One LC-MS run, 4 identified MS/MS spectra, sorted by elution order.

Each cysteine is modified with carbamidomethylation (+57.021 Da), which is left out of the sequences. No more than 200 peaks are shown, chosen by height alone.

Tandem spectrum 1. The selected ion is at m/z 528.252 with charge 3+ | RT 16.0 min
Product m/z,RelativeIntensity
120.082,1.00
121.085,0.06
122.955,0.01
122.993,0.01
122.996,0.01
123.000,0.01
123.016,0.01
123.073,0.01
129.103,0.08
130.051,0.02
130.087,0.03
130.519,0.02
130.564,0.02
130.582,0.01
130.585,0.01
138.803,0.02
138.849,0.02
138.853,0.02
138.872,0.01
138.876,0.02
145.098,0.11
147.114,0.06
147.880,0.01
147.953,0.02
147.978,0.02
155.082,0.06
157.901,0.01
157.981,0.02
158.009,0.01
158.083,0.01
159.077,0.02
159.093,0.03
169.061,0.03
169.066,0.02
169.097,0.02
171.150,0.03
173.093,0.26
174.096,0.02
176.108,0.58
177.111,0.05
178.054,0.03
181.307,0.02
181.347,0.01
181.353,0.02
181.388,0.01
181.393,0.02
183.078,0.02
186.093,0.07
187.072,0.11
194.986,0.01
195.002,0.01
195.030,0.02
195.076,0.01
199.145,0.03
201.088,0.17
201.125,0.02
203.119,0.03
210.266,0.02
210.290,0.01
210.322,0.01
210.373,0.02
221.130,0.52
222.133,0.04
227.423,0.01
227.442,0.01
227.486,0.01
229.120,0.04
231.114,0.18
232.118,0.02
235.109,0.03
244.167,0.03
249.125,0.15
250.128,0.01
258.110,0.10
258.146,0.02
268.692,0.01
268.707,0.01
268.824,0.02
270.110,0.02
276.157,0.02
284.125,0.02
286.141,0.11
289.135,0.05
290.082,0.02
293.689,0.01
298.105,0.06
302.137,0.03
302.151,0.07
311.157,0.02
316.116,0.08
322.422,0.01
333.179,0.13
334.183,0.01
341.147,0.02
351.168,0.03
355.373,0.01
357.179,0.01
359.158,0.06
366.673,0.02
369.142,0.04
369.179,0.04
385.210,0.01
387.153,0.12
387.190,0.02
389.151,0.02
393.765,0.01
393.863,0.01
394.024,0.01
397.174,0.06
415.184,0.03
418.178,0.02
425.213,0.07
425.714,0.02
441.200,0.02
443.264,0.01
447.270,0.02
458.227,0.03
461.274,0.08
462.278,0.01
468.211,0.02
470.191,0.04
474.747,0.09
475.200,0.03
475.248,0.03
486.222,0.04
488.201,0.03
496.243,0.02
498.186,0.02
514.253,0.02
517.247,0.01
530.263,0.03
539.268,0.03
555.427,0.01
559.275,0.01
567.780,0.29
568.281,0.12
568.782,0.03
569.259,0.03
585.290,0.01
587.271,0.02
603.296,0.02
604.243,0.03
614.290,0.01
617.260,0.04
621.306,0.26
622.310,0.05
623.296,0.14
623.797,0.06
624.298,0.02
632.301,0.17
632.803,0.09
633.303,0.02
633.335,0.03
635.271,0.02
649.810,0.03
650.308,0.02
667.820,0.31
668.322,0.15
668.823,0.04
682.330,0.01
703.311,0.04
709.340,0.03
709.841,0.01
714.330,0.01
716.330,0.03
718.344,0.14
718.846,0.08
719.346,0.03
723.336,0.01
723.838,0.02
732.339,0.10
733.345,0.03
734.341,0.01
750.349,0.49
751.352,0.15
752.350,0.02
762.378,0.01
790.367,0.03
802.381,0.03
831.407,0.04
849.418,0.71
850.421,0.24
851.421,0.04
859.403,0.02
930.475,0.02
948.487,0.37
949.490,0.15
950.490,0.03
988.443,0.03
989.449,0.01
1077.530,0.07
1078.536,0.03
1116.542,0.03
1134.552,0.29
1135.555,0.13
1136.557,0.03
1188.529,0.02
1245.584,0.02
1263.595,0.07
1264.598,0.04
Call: FTAEGEVVECKGEK (prob. 99%)
Mods: only the fixed ones
Elemental formula: C67H107N17O25S
Share of listed intensity explained: 79%
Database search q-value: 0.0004
Residues the ladder does not order: none
What each peak is:
120.082 → imm. F
121.085 → imm. F isotope
129.103 → y_1-H2O
130.087 → y_1-NH3
145.098 → internal-TA-CO
147.114 → y_1
155.082 → internal-TA-H2O
159.077 → internal-EG-CO
169.061 → internal-EG-H2O
171.150 → internal-VV-CO
173.093 → internal-TA
174.096 → internal-TA isotope
183.078 → internal-AE-H2O
187.072 → internal-EG
199.145 → internal-VV
201.088 → internal-AE
201.125 → internal-EV-CO
221.130 → a_2
222.133 → a_2 isotope
229.120 → internal-EV
231.114 → b_2-H2O
232.118 → b_2-H2O isotope
249.125 → b_2
250.128 → b_2 isotope
258.110 → internal-AEG
258.146 → y_2-H2O
276.157 → y_2
284.125 → internal-TAE-H2O
286.141 → internal-GEV
289.135 → internal-CK
290.082 → internal-EC
298.105 → internal-EGE-H2O
302.137 → internal-TAE
302.151 → b_3-H2O
311.157 → y_5++
316.116 → internal-EGE
333.179 → y_3
334.183 → y_3 isotope
359.158 → internal-TAEG
366.673 → y_6-H2O++
385.210 → internal-GEVV
387.153 → internal-AEGE
389.151 → internal-VEC
415.184 → internal-EGEV
418.178 → internal-ECK
425.213 → y_7++
425.714 → y_7++ isotope
443.264 → y_4-H2O
461.274 → y_4
462.278 → y_4 isotope
474.747 → y_8++
475.200 → internal-ECKG
475.248 → y_8++ isotope
517.247 → internal-VECK
530.263 → y_9-H2O++
539.268 → y_9++
567.780 → y_10++
568.281 → y_10++ isotope
568.782 → y_10++ 2nd isotope
603.296 → y_5-H2O
617.260 → b_6-H2O
621.306 → y_5
622.310 → y_5 isotope
623.296 → y_11-H2O++
623.797 → y_11-H2O++ isotope
624.298 → y_11-H2O++ 2nd isotope
632.301 → y_11++
632.803 → y_11++ isotope
633.303 → y_11++ 2nd isotope
635.271 → b_6
667.820 → y_12++
668.322 → y_12++ isotope
668.823 → y_12++ 2nd isotope
709.340 → y_13-H2O++
709.841 → y_13-H2O++ isotope
716.330 → b_7-H2O
718.344 → y_13++
718.846 → y_13++ isotope
719.346 → y_13++ 2nd isotope
732.339 → y_6-H2O
733.345 → y_6-H2O isotope
750.349 → y_6
751.352 → y_6 isotope
752.350 → y_6 2nd isotope
831.407 → y_7-H2O
849.418 → y_7
850.421 → y_7 isotope
851.421 → y_7 2nd isotope
930.475 → y_8-H2O
948.487 → y_8
949.490 → y_8 isotope
950.490 → y_8 2nd isotope
1077.530 → y_9
1078.536 → y_9 isotope
1116.542 → y_10-H2O
1134.552 → y_10
1135.555 → y_10 isotope
1136.557 → y_10 2nd isotope
1245.584 → y_11-H2O
1263.595 → y_11
1264.598 → y_11 isotope

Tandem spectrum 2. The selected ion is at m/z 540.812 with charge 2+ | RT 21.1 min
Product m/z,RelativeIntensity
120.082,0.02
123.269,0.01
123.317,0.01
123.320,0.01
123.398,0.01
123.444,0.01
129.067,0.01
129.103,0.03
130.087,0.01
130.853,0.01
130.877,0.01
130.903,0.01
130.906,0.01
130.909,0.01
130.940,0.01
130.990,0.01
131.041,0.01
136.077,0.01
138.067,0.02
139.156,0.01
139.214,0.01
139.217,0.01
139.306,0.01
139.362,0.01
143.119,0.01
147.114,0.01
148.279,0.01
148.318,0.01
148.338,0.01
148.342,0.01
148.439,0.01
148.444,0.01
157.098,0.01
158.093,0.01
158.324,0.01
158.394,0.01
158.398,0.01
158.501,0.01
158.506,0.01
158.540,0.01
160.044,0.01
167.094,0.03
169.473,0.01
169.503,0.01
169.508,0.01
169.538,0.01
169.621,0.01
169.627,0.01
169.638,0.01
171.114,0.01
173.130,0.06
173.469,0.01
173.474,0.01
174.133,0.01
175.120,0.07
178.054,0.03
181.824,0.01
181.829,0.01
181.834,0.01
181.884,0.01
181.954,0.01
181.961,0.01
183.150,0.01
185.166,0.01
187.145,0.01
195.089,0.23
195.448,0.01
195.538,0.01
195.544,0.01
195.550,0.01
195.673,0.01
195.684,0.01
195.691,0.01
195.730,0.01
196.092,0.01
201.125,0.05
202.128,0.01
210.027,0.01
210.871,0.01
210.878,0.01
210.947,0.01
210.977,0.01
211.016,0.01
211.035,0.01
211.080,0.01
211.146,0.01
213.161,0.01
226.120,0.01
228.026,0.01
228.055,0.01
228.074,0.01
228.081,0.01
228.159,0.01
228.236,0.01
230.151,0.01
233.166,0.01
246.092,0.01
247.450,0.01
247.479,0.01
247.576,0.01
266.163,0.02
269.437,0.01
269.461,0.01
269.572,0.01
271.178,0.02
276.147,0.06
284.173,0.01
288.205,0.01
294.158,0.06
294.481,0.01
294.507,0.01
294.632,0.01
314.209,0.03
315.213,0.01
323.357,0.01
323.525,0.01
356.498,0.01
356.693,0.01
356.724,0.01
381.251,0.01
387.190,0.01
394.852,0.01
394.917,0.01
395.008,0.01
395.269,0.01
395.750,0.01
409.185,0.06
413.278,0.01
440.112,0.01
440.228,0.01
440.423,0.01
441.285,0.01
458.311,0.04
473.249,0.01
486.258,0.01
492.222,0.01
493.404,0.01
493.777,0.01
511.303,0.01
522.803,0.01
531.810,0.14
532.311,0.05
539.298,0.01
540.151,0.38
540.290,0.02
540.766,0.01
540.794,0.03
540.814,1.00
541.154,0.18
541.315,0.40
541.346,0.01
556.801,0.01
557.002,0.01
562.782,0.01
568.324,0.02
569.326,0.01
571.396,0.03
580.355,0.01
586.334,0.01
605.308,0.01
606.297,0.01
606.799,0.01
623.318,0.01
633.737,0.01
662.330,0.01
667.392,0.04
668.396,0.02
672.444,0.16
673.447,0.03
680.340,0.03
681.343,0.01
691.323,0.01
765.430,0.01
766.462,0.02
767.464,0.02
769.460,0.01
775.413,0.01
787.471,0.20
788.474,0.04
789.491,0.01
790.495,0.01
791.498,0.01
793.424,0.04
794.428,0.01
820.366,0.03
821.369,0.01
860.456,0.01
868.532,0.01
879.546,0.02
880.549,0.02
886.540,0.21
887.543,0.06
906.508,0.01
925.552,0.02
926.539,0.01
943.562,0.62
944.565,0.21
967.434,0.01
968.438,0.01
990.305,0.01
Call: HGVDTLGIIR (prob. 99%)
Mods: none
Elemental formula: C47H81N15O14
Share of listed intensity explained: 66%
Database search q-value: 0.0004
Residues the ladder does not order: none
What each peak is:
129.103 → internal-GV-CO
143.119 → internal-LG-CO
157.098 → internal-GV
158.093 → y_1-NH3
167.094 → a_2
171.114 → internal-LG
175.120 → y_1
195.089 → b_2
266.163 → a_3
271.178 → y_2-NH3
276.147 → b_3-H2O
288.205 → y_2
294.158 → b_3
387.190 → internal-DTLG
409.185 → b_4
441.285 → y_4-NH3
458.311 → y_4
492.222 → b_5-H2O
531.810 → prec-H2O++
532.311 → prec-H2O++ isotope
540.814 → prec++
541.315 → prec++ isotope
571.396 → y_5
605.308 → b_6-H2O
623.318 → b_6
662.330 → b_7-H2O
672.444 → y_6
673.447 → y_6 isotope
680.340 → b_7
681.343 → b_7 isotope
765.430 → a_8
769.460 → y_7-H2O
775.413 → b_8-H2O
787.471 → y_7
788.474 → y_7 isotope
793.424 → b_8
794.428 → b_8 isotope
868.532 → y_8-H2O
886.540 → y_8
887.543 → y_8 isotope
906.508 → b_9
925.552 → y_9-H2O
926.539 → y_9-NH3
943.562 → y_9
944.565 → y_9 isotope

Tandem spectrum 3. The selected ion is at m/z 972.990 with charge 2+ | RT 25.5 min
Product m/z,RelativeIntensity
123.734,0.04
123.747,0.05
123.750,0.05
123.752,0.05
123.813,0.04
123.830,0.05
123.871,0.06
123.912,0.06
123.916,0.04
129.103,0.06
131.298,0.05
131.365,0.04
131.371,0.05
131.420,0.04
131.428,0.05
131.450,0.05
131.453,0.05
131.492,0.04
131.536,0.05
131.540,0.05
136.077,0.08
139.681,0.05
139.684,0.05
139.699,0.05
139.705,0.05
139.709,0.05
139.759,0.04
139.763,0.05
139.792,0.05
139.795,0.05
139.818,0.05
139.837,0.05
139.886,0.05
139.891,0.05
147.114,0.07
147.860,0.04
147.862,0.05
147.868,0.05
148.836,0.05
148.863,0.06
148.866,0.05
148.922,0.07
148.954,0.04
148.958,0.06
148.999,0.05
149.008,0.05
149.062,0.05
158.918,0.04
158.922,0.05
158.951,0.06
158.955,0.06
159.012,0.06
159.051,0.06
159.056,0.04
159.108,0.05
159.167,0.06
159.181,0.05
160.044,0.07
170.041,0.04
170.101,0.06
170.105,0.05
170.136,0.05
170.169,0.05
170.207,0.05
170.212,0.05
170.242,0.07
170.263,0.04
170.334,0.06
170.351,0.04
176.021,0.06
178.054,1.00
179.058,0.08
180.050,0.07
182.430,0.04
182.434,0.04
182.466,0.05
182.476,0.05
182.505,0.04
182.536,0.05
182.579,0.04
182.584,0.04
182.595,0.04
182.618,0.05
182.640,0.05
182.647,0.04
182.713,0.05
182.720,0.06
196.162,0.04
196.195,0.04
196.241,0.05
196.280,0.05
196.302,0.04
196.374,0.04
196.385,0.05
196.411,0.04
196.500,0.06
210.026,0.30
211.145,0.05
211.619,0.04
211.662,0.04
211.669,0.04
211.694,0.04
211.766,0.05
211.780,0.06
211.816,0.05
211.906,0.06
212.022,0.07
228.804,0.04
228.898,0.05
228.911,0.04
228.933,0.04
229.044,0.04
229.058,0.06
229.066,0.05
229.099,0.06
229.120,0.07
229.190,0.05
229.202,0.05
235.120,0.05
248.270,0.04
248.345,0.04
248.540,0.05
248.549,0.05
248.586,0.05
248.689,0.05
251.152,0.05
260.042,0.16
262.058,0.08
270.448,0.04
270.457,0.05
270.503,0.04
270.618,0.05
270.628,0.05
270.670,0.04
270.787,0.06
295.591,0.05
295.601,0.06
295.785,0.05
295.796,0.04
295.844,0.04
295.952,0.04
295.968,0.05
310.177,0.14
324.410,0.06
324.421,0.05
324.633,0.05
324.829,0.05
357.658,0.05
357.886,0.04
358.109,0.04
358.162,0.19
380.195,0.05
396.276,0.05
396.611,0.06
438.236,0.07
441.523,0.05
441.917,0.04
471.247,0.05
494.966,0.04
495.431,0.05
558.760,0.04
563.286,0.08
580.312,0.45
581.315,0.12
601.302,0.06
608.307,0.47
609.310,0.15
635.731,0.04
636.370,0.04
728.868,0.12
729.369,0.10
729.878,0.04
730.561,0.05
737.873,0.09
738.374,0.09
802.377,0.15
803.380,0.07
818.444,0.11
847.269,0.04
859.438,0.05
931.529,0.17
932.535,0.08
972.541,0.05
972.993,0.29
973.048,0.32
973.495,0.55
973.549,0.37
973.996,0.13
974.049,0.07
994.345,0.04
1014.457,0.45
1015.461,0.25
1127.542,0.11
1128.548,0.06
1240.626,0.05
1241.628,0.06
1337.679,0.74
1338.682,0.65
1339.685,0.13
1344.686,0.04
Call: LDELHPLLPDSNYGAYK (prob. 99%)
Mods: none
Elemental formula: C89H133N21O28
Share of listed intensity explained: 39%
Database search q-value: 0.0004
Residues the ladder does not order: L1-D2, P9-D10, S11-N12, G14-A15
What each peak is:
129.103 → y_1-H2O
136.077 → imm. Y
147.114 → y_1
229.120 → b_2
310.177 → y_2
358.162 → b_3
380.195 → internal-ELH
438.236 → y_4
471.247 → b_4
580.312 → a_5
581.315 → a_5 isotope
601.302 → y_5
608.307 → b_5
609.310 → b_5 isotope
728.868 → y_13-H2O++
729.369 → y_13-H2O++ isotope
729.878 → y_13-H2O++ 2nd isotope
737.873 → y_13++
738.374 → y_13++ isotope
802.377 → y_7
803.380 → y_7 isotope
818.444 → b_7
931.529 → b_8
932.535 → b_8 isotope
972.993 → prec++
973.495 → prec++ isotope
973.996 → prec++ 2nd isotope
1014.457 → y_9
1015.461 → y_9 isotope
1127.542 → y_10
1128.548 → y_10 isotope
1240.626 → y_11
1241.628 → y_11 isotope
1337.679 → y_12
1338.682 → y_12 isotope
1339.685 → y_12 2nd isotope
1344.686 → b_12

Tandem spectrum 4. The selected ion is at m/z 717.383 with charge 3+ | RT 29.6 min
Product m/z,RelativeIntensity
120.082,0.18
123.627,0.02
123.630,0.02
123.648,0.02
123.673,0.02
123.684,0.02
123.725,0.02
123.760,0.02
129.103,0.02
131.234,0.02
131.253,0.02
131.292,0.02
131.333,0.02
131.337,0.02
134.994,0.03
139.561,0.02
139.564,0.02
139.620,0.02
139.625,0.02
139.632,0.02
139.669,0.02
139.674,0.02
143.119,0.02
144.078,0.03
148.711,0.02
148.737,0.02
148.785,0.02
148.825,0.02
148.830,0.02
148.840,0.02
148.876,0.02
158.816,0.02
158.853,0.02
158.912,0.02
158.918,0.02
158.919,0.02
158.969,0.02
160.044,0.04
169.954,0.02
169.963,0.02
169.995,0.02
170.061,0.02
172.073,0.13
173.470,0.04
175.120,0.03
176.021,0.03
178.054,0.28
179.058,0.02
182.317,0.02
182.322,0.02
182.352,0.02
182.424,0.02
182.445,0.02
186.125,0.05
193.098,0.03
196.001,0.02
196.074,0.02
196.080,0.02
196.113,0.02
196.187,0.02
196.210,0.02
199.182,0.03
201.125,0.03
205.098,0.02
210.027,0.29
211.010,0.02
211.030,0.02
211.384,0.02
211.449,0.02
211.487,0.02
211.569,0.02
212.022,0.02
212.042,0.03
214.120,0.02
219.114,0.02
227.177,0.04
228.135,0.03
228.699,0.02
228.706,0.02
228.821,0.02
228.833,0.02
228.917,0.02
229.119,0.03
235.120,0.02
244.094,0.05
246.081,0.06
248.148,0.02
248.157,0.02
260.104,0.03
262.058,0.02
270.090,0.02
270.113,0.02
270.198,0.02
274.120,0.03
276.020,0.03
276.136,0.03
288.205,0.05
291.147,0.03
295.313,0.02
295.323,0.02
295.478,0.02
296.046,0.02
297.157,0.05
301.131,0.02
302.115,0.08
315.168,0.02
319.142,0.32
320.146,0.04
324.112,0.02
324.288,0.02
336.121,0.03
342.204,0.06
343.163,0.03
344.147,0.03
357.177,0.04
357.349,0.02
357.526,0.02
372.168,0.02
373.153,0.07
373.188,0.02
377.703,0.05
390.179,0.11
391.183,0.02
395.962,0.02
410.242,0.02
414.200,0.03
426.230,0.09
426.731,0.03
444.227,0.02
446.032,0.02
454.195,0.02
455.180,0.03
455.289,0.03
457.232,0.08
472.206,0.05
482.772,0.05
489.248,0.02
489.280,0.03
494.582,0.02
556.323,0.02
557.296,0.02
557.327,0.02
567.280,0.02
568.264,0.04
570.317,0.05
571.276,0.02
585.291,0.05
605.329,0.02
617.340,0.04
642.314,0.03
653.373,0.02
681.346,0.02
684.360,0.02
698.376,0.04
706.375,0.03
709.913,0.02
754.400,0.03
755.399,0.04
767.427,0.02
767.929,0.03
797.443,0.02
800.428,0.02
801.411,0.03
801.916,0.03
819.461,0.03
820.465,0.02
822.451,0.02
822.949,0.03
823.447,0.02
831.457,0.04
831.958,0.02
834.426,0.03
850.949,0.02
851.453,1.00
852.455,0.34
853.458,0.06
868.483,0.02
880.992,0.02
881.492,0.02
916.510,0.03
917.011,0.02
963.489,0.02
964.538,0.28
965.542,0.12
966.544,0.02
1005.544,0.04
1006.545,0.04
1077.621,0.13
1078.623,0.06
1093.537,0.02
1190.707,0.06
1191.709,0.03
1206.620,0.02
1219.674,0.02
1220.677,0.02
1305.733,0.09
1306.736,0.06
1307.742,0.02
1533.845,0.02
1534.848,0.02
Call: NGFAVQDIDLIIPHQSNLR (prob. 99%)
Mods: none
Elemental formula: C95H152N28O29
Share of listed intensity explained: 59%
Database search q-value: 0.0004
Residues the ladder does not order: N1-G2, S16-N17
What each peak is:
120.082 → imm. F
144.078 → a_2
172.073 → b_2
175.120 → y_1
199.182 → internal-LI-CO
201.125 → internal-DI-CO
205.098 → internal-GF
219.114 → internal-FA
227.177 → internal-LI
228.135 → internal-VQ
229.119 → internal-DI
235.120 → internal-PH
244.094 → internal-QD
276.136 → internal-GFA
288.205 → y_2
291.147 → a_3
297.157 → internal-SNL-H2O
301.131 → b_3-H2O
302.115 → b_3-NH3
315.168 → internal-SNL
319.142 → b_3
320.146 → b_3 isotope
342.204 → internal-IDL
343.163 → internal-VQD
344.147 → internal-DID
357.177 → internal-QDI
372.168 → b_4-H2O
373.153 → b_4-NH3
377.703 → y_6++
390.179 → b_4
391.183 → b_4 isotope
414.200 → internal-AVQD
426.230 → y_7++
426.731 → y_7++ isotope
455.289 → internal-IDLI
457.232 → internal-DIDL
472.206 → internal-QDID
482.772 → y_8++
489.248 → b_5
489.280 → y_4
617.340 → y_5
653.373 → y_11++
709.913 → y_12++
754.400 → y_6
767.427 → y_13++
767.929 → y_13++ isotope
822.451 → y_14-H2O++
822.949 → y_14-NH3++
823.447 → y_14-NH3++ isotope
831.457 → y_14++
831.958 → y_14++ isotope
834.426 → y_7-NH3
851.453 → y_7
852.455 → y_7 isotope
853.458 → y_7 2nd isotope
880.992 → y_15++
881.492 → y_15++ isotope
916.510 → y_16++
917.011 → y_16++ isotope
964.538 → y_8
965.542 → y_8 isotope
966.544 → y_8 2nd isotope
1077.621 → y_9
1078.623 → y_9 isotope
1190.707 → y_10
1191.709 → y_10 isotope
1305.733 → y_11
1306.736 → y_11 isotope
1307.742 → y_11 2nd isotope
1533.845 → y_13
1534.848 → y_13 isotope

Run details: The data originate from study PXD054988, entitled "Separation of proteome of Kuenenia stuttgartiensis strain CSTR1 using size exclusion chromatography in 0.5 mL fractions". Sample origin: Candidatus Kuenenia stuttgartensis. Cell extract of the anammox bacterium Kuenenia stuttgartiensis strain CSTR1 was separated by size exclusion chromatography into 0.5 mL fractions. Each fraction and the crude extract were analysed by shotgun proteomics to map protein elution profiles. The protease used was trypsin. Instrument and fragmentation method: Orbitrap Fusion, HCD.